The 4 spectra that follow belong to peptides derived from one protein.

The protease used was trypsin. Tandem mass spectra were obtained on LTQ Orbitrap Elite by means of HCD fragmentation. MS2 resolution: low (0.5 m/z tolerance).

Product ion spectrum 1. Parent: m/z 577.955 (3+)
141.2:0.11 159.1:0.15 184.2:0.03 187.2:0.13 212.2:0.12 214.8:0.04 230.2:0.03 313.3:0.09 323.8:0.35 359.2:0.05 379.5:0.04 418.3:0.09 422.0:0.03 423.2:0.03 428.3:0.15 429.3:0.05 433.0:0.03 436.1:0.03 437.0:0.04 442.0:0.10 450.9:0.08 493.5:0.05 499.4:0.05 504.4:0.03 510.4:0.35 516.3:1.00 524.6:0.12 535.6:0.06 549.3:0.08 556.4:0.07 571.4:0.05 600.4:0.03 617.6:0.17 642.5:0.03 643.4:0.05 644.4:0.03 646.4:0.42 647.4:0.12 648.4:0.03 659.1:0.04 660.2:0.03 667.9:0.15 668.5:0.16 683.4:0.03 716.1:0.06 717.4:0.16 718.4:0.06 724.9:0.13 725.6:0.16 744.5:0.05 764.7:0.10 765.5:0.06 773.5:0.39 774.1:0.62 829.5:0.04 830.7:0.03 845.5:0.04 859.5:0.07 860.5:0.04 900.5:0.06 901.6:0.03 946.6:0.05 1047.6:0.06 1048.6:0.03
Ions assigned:
mz,ion
418.3,y4
549.3,y5
646.4,y6
323.8,y6^2
717.4,y7
359.2,y7^2
845.5,y8
423.2,y8^2
946.6,y9
1047.6,y10
524.6,y10^2
617.6,y11^2
667.9,y12^2
724.9,y13^2
773.5,y14^2
516.3,y14^3
187.2,b2
647.4,y6 isotope
718.4,y7 isotope
1048.6,y10 isotope
Possible sequences:
  ADPNTWTTKAPMATAR (prob. 99%)

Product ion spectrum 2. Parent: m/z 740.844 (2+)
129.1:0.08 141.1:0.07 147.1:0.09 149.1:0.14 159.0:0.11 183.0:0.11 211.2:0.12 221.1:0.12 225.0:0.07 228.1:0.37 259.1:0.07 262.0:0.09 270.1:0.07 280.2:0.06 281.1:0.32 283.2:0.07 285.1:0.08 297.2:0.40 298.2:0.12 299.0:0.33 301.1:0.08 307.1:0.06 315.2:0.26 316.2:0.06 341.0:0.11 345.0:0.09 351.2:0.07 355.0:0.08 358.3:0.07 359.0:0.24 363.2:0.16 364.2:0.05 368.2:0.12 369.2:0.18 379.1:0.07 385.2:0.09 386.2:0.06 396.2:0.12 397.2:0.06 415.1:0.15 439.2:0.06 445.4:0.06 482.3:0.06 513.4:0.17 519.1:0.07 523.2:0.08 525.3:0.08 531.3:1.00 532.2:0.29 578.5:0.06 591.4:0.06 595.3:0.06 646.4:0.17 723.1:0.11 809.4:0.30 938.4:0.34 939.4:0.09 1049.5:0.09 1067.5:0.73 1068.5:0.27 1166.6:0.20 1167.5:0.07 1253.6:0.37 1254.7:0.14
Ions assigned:
mz,ion
147.1,y1
262.0,y2
363.2,y3
531.3,y5
646.4,y6
809.4,y7
938.4,y8
1067.5,y9
1166.6,y10
1253.6,y11
228.1,b2
315.2,b3
129.1,y1-H2O
513.4,y5-H2O
1049.5,y9-H2O
211.2,b2-NH3
297.2,b3-H2O
396.2,b4-H2O
364.2,y3 isotope
532.2,y5 isotope
939.4,y8 isotope
1068.5,y9 isotope
1167.5,y10 isotope
1254.7,y11 isotope
Possible sequences:
  LNSVEEYDPATDK (prob. 99%)

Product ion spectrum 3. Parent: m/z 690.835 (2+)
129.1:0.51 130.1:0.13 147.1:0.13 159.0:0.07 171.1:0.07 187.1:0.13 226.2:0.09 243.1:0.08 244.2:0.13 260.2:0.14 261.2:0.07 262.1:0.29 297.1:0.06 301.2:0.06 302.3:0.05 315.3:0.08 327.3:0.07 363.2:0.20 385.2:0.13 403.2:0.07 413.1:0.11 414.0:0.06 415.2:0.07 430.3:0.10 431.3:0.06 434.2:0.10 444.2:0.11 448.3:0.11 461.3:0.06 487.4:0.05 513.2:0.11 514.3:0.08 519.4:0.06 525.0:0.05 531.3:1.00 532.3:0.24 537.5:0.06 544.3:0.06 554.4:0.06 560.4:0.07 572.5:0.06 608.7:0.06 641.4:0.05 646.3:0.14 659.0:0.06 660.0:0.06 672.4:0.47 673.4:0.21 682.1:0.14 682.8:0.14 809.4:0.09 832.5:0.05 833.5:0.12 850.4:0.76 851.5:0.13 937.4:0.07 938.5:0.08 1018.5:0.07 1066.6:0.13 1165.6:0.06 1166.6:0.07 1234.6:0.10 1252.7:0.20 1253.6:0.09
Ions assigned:
mz,ion
147.1,y1
262.1,y2
363.2,y3
434.2,y4
531.3,y5
646.3,y6
809.4,y7
937.4,y8
1066.6,y9
1165.6,y10
1252.7,y11
315.3,b3
444.2,b4
850.4,b7
1018.5,b9
1234.6,b11
129.1,y1-H2O
244.2,y2-H2O
513.2,y5-H2O
297.1,b3-H2O
554.4,b5-H2O
832.5,b7-H2O
544.3,a5
682.1,precursor-H2O^2
532.3,y5 isotope
851.5,b7 isotope
1253.6,y11 isotope
Possible sequences:
  KSVEQYDPATDK (prob. 99%)

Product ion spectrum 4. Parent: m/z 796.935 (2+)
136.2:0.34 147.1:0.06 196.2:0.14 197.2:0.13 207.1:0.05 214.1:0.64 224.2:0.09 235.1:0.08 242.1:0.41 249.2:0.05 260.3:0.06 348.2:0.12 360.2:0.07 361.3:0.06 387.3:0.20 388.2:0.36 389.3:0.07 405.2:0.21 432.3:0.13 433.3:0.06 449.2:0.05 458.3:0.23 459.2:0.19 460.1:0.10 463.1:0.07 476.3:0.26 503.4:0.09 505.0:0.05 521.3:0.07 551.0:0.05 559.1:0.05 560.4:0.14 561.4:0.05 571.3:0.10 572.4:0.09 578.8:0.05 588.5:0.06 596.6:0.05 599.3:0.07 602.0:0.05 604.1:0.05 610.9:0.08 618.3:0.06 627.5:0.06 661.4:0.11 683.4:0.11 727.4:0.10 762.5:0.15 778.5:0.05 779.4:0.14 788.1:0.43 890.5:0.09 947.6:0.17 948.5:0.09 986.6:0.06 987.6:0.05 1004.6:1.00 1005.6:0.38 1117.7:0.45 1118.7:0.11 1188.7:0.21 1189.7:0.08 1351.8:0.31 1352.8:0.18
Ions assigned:
mz,ion
147.1,y1
260.3,y2
361.3,y3
432.3,y4
503.4,y5
560.4,y6
661.4,y7
762.5,y8
890.5,y9
947.6,y10
1004.6,y11
1117.7,y12
1188.7,y13
1351.8,y14
242.1,b2
405.2,b3
476.3,b4
986.6,y11-H2O
224.2,b2-H2O
387.3,b3-H2O
388.2,b3-NH3
458.3,b4-H2O
571.3,b5-H2O
214.1,a2
618.3,a6
788.1,precursor-H2O^2
136.2,imm Y
389.3,b3-NH3 isotope
948.5,y10 isotope
1005.6,y11 isotope
1118.7,y12 isotope
1189.7,y13 isotope
1352.8,y14 isotope
Possible sequences:
  QIYAIGGQTTGAATLK (prob. 99%)

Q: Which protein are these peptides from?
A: Kelch repeat protein (Ccel_0108, B8I4E2, Ruminiclostridium cellulolyticum).

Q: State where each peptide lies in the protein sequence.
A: ADPNTWTTKAPMATAR (29-44), QIYAIGGQTTGAATLK (55-70), KSVEQYDPATDK (70-81), LNSVEEYDPATDK (207-219).

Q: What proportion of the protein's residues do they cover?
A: 56 of 445 amino acid residues (13%).